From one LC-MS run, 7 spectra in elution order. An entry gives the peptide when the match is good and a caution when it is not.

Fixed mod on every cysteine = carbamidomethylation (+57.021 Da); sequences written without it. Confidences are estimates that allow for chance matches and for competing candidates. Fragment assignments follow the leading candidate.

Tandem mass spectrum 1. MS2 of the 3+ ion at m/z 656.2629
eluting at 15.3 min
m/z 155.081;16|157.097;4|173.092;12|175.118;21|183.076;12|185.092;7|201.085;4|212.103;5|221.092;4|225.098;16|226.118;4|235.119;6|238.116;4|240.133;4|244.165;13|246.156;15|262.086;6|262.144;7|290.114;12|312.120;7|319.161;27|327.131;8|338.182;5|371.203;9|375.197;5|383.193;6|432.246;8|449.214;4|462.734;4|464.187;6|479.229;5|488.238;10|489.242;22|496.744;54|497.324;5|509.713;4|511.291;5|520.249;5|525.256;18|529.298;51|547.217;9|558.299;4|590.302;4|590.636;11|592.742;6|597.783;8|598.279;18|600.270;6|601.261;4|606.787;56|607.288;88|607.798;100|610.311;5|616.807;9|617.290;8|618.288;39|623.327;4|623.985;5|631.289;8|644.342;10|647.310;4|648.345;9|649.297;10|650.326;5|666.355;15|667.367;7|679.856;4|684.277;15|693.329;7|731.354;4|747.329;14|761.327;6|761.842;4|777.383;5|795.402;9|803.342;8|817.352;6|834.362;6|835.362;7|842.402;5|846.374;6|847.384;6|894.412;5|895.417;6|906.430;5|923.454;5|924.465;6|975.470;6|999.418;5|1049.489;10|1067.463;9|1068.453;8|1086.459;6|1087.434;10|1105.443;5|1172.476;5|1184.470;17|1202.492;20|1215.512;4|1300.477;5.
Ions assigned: 175.118 -> y1+ +R, 246.156 -> y2+ +A, 375.197 -> y3+ +E, 489.242 -> y4+ +N, 618.288 -> y5+ +E, 747.329 -> y6+ +E, 834.362 -> y7+ +S, 1300.477 -> y11+, 201.085 -> b2+ +EA, 600.270 -> y5-H2O+, 601.261 -> y5-NH3+, 509.713 -> y9-H3PO4++, 1105.443 -> y10-H3PO4+, 1202.492 -> y11-H3PO4+, 183.076 -> b2-H2O+, 312.120 -> b3-H2O+, 649.297 -> b6-H2O+, 173.092 -> a2+
Best hit: EAELSHPSS[Phospho]DSEENEAR 65%; or EAELSHPS[Phospho]SDSEENEAR 25%
From protein: Transient receptor potential cation channel subfamily M member 3 (Trpm3, J9SQF3) | Measured neutral mass: 1965.767 Da

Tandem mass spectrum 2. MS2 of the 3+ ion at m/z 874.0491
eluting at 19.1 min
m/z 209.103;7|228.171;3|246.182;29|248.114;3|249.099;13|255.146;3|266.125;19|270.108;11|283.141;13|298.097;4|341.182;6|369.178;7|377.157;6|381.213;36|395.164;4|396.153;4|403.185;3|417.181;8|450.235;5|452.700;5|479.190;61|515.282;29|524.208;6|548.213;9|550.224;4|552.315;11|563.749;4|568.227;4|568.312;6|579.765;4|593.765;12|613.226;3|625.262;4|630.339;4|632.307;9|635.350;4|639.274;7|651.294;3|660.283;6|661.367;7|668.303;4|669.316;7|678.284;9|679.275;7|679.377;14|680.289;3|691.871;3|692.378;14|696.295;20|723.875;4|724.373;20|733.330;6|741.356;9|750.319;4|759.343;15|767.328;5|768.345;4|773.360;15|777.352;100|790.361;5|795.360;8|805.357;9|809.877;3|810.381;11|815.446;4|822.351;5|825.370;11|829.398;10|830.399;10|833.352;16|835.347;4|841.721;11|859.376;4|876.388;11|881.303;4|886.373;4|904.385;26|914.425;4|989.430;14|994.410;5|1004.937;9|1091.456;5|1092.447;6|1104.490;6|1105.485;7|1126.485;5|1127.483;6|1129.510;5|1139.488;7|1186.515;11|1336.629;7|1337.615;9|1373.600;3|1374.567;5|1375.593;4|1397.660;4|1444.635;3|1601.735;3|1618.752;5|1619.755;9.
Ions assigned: 246.182 -> y2+ +VK, 515.282 -> y5+ +PGD, 266.125 -> b2+ +HQ, 395.164 -> b3+ +E, 524.208 -> b4+ +E, 625.262 -> b5+ +T, 696.295 -> b6+ +A, 833.352 -> b7+ +H, 417.181 -> b7++, 904.385 -> b8+ +A, 452.700 -> b8++, 1186.515 -> b11+ +PGQ, 593.765 -> b11++, 228.171 -> y2-H2O+, 822.351 -> y8-H2O+, 829.398 -> y9-H3PO4+, 989.430 -> y10-H3PO4+, 1126.485 -> y11-H3PO4+, 563.749 -> y11-H3PO4++, 660.283 -> y12-H2O++, 1336.629 -> y13-H3PO4+, 1618.752 -> y16-H3PO4+, 809.877 -> y16-H3PO4++, 1104.490 -> y21-H2O++, 248.114 -> b2-H2O+, 249.099 -> b2-NH3+, 377.157 -> b3-H2O+, 678.284 -> b6-H2O+, 679.275 -> b6-NH3+, 886.373 -> b8-H2O+, 668.303 -> a6+, 805.357 -> a7+, 270.108 -> internal PGD, 283.141 -> internal PGQ, 369.178 -> internal PGDV, 630.339 -> internal PGQPLH, 830.399 -> y9-H3PO4+ M+1, 1127.483 -> y11-H3PO4+ M+1, 1619.755 -> y16-H3PO4+ M+1
Best hit: HQEETAHAPGQPLHCSTGS[Phospho]PGDVK 50%; or HQEETAHAPGQPLHCS[Phospho]TGSPGDVK 35%; or HQEETAHAPGQPLHCST[Phospho]GSPGDVK 15%
Measured neutral mass: 2619.125 Da

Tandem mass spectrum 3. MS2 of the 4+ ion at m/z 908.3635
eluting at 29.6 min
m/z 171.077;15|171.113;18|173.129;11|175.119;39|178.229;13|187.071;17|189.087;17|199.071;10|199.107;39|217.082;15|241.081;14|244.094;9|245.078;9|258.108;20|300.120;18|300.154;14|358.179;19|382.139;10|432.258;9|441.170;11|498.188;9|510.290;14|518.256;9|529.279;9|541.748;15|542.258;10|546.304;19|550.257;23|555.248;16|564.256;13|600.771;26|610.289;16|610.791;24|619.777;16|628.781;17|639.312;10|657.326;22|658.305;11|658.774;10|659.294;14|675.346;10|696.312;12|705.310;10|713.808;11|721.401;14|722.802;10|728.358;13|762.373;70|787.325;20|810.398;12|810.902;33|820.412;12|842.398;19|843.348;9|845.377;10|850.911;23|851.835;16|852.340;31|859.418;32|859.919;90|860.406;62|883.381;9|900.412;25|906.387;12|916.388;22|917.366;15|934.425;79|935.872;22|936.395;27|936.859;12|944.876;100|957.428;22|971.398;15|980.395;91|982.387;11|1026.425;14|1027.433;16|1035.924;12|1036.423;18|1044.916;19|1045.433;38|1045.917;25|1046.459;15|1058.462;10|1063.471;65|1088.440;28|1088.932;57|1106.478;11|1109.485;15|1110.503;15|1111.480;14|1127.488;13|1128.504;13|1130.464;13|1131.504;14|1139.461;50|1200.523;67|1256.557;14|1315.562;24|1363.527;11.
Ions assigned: 175.119 -> y1+ +R, 432.258 -> y3+ +KE, 546.304 -> y4+ +N, 675.346 -> y5+ +E, 762.373 -> y6+ +S, 934.425 -> y8+ +GD, 1063.471 -> y9+ +E, 1200.523 -> y10+ +H, 600.771 -> y10++, 1315.562 -> y11+ +D, 722.802 -> y12++ +E, 787.325 -> y13++ +E, 851.835 -> y14++ +E, 944.876 -> y16++ +GE, 980.395 -> y17++ +A, 1044.916 -> y18++ +E, 1088.440 -> y19++ +S, 199.107 -> b2+ +TP, 300.154 -> b3+ +T, 510.290 -> b5+ +PL, 657.326 -> b6+ +M[Oxidation], 728.358 -> b7+ +A, 842.398 -> b8+ +N, 957.428 -> b9+ +D, 529.279 -> y4-NH3+, 658.305 -> y5-NH3+, 1046.459 -> y9-NH3+, 713.808 -> y12-H2O++, 935.872 -> y16-H2O++, 971.398 -> y17-H2O++, 1035.924 -> y18-H2O++, 639.312 -> b6-H2O+, 1127.488 -> b11-H3PO4+, 1256.557 -> b12-H3PO4+, 171.113 -> a2+, 171.077 -> internal TS-H2O, 187.071 -> internal GE, 189.087 -> internal TS, 199.071 -> internal SE-H2O, 217.082 -> internal SE, 244.094 -> internal EN, 245.078 -> internal ED, 258.108 -> internal EAG, 358.179 -> internal PLM[Oxidation], 382.139 -> internal EDH, 852.340 -> y14++ M+1, 1036.423 -> y18-H2O++ M+1
Best hit: TPTPLM[Oxidation]ANDS[Phospho]TETSEAGEEEEDHEGDSENKER 60%; or TPTPLM[Oxidation]ANDST[Phospho]ETSEAGEEEEDHEGDSENKER 30%; or TPTPLM[Oxidation]ANDSTET[Phospho]SEAGEEEEDHEGDSENKER 5%
Measured neutral mass: 3629.425 Da

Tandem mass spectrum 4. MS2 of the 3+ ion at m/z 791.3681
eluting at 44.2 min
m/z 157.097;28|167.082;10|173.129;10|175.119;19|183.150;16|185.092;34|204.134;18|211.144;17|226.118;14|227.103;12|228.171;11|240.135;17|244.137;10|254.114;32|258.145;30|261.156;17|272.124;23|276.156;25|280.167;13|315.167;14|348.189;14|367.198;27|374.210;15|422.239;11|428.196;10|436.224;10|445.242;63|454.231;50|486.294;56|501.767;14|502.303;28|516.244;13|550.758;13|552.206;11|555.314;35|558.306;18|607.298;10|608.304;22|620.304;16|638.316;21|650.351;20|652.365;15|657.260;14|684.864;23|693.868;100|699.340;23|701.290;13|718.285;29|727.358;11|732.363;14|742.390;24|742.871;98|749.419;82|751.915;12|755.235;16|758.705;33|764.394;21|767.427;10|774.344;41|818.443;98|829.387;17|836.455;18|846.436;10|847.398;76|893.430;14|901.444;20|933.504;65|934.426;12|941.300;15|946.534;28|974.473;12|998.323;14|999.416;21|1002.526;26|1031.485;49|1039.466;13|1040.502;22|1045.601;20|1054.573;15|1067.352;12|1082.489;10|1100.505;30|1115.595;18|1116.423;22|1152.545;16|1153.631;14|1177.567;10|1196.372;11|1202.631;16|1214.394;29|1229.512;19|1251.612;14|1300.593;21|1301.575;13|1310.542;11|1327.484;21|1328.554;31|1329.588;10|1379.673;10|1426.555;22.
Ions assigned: 261.156 -> y2+ +NK, 348.189 -> y3+ +S, 445.242 -> y4+ +P, 608.304 -> y5+ +Y, 818.443 -> y7+ +PL, 946.534 -> y8+ +K, 1045.601 -> y9+ +V, 244.137 -> b2+ +RS, 755.235 -> b7+, 941.300 -> b9+ +GE, 998.323 -> b10+ +G, 1214.394 -> b12+ +SE, 1327.484 -> b13+ +L, 1426.555 -> b14+ +V, 657.260 -> b7-H3PO4+, 1067.352 -> b11-H2O+, 1116.423 -> b12-H3PO4+, 1196.372 -> b12-H2O+, 1229.512 -> b13-H3PO4+, 758.705 -> precursor-H3PO4+++, 374.210 -> internal PLY, 502.303 -> internal KPLY
Best hit: RSS[Phospho]DGGDGEGSELVKPLYPSNK 80%; or RS[Phospho]SDGGDGEGSELVKPLYPSNK 20%
From protein: Serine/threonine-protein kinase Nek4 (Nek4, Q9Z1J2) | Measured neutral mass: 2371.082 Da

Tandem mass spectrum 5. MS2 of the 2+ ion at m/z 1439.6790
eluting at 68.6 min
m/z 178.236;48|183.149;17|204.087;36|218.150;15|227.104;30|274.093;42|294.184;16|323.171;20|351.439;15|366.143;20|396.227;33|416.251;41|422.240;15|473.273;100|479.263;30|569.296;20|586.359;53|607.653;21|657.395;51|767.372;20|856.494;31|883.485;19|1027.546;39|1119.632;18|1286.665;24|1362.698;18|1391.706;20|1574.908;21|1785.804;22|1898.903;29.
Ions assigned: 218.150 -> y2+ +AK, 416.251 -> y4+ +PT, 473.273 -> y5+ +G, 586.359 -> y6+ +L, 657.395 -> y7+ +A, 856.494 -> y9+ +AQ, 1027.546 -> y11+ +GN, 569.296 -> b6+, 227.104 -> internal EP, 396.227 -> internal PLAN
Best hit: SAEPLANTVLAS[Phospho]ETEEEGNAQALGPTAK 45%; or SAEPLANTVLASET[Phospho]EEEGNAQALGPTAK 35%; or SAEPLANT[Phospho]VLASETEEEGNAQALGPTAK 10%
From protein: Treacle protein (Tcof1, O08784) | Measured neutral mass: 2877.343 Da

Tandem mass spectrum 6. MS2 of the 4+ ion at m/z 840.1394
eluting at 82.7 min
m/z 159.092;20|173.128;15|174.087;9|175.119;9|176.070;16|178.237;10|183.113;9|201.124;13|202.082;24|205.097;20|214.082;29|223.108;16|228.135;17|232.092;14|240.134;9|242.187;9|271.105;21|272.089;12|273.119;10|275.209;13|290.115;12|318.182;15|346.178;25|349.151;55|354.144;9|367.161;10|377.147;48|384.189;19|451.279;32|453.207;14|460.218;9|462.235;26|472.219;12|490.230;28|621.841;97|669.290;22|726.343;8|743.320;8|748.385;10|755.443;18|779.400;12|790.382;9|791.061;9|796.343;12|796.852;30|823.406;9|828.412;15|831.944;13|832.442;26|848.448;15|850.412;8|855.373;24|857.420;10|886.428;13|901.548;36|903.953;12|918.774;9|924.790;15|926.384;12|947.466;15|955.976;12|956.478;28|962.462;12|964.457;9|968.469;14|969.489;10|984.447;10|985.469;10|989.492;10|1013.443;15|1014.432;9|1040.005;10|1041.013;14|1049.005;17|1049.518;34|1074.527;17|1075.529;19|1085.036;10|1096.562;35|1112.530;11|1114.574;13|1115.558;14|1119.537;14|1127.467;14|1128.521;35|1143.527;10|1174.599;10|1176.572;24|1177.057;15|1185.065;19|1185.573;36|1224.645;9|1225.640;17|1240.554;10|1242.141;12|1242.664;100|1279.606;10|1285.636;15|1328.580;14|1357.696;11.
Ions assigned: 275.209 -> y2+ +KK, 901.548 -> y7+, 451.279 -> y7++, 1242.664 -> y10+ +PED, 621.841 -> y10++, 1357.696 -> y11+ +D, 779.400 -> y13++ +SL, 955.976 -> y16++ +SEH, 1049.005 -> y17++ +W, 1185.065 -> y20++ +NSA, 790.382 -> y20+++, 232.092 -> b3+ +SGS, 1224.645 -> y10-H2O+, 1225.640 -> y10-NH3+, 903.953 -> y15-NH3++, 947.466 -> y16-NH3++, 1040.005 -> y17-H2O++, 1075.529 -> y18-H2O++, 1119.537 -> y19-NH3++, 1176.572 -> y20-NH3++, 214.082 -> b3-H2O+, 377.147 -> b4-H2O+, 490.230 -> b5-H2O+, 273.119 -> internal NSA, 453.207 -> internal HSLD, 726.343 -> internal PEDIRD, 159.092 -> imm(W), 1185.573 -> y20++ M+1
Best hit: SGSYLNS[Phospho]SINSAWSEHSLDPEDIRDELKK 30%; or SGSYLNSS[Phospho]INSAWSEHSLDPEDIRDELKK 20%; or SGSYLNSSINS[Phospho]AWSEHSLDPEDIRDELKK 10%; or S[Phospho]GSYLNSSINSAWSEHSLDPEDIRDELKK 10%
Measured neutral mass: 3356.528 Da

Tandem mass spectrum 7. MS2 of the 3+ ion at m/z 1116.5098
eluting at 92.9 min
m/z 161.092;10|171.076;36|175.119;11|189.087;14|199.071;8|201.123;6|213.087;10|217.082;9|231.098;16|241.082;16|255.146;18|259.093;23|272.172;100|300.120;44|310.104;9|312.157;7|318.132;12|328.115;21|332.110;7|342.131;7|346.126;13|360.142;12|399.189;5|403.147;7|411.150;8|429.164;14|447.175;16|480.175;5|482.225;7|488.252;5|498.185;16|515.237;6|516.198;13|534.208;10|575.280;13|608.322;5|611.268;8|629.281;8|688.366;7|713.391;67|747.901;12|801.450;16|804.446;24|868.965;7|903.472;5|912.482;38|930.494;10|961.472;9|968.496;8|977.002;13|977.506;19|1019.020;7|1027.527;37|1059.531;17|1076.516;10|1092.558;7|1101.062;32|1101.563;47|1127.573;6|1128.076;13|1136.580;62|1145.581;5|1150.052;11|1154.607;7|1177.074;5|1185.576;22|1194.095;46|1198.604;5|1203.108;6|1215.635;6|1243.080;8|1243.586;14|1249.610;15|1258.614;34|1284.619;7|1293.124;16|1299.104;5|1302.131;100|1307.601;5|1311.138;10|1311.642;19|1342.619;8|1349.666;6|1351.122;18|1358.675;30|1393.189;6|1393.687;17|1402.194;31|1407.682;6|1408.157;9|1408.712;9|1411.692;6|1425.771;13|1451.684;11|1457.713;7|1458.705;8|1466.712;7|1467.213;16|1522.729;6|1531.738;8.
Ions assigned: 175.119 -> y1+ +R, 272.172 -> y2+ +P, 488.252 -> y4+ +SE, 575.280 -> y5+ +S, 688.366 -> y6+ +L, 801.450 -> y7+ +L, 930.494 -> y8+ +E, 1059.531 -> y9+ +E, 1215.635 -> y10+ +R, 608.322 -> y10++, 1425.771 -> y12+ +PI, 713.391 -> y12++, 961.472 -> y16++, 1076.516 -> y18++ +TE, 1150.052 -> y19++ +F, 1185.576 -> y20++ +A, 1243.080 -> y21++ +D, 1307.601 -> y22++ +E, 1351.122 -> y23++ +S, 1407.682 -> y24++ +L, 189.087 -> b2+ +ST, 318.132 -> b3+ +E, 447.175 -> b4+ +E, 534.208 -> b5+ +S, 255.146 -> y2-NH3+, 912.482 -> y8-H2O+, 1198.604 -> y10-NH3+, 747.901 -> y13-H3PO4++, 804.446 -> y14-H3PO4++, 868.965 -> y15-H3PO4++, 977.002 -> y17-H3PO4++, 1027.527 -> y18-H3PO4++, 1101.062 -> y19-H3PO4++, 1136.580 -> y20-H3PO4++, 1177.074 -> y20-NH3++, 1194.095 -> y21-H3PO4++, 1258.614 -> y22-H3PO4++, 1299.104 -> y22-NH3++, 1302.131 -> y23-H3PO4++, 1342.619 -> y23-NH3++, 1358.675 -> y24-H3PO4++, 1402.194 -> y25-H3PO4++, 1466.712 -> y26-H3PO4++, 171.076 -> b2-H2O+, 300.120 -> b3-H2O+, 429.164 -> b4-H2O+, 516.198 -> b5-H2O+, 629.281 -> b6-H2O+, 161.092 -> a2+, 199.071 -> internal ES-H2O, 201.123 -> internal SL, 213.087 -> internal TE-H2O, 217.082 -> internal ES, 231.098 -> internal TE, 241.082 -> internal EE-H2O, 259.093 -> internal EE, 328.115 -> internal EES-H2O, 332.110 -> internal SED, 342.131 -> internal TEE-H2O, 346.126 -> internal EES, 360.142 -> internal TEE, 403.147 -> internal SEDA, 977.506 -> y17-H3PO4++ M+1, 1101.563 -> y19-H3PO4++ M+1, 1243.586 -> y21++ M+1, 1467.213 -> y26-H3PO4++ M+1
Best hit: STEESLSEDAFTESELS[Phospho]PIREELLSSEPR 99%
Share of listed intensity explained: 82% | From protein: Oxidation resistance protein 1 (Oxr1, Q4KMM3) | Measured neutral mass: 3346.508 Da

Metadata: Organism: Mus musculus. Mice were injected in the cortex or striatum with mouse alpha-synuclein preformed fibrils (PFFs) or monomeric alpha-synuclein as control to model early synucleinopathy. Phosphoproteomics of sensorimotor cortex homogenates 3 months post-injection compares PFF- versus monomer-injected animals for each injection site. The sample: strain: C57; material: sensorimotor cortex homogenate; treatment: monomeric alpha-synuclein (control); time: 3 months post-injection; extract: phosphopeptide enrichment (PolyMAC). Proteins were digested with trypsin. MS/MS on Orbitrap Fusion Lumos, fragmentation by HCD.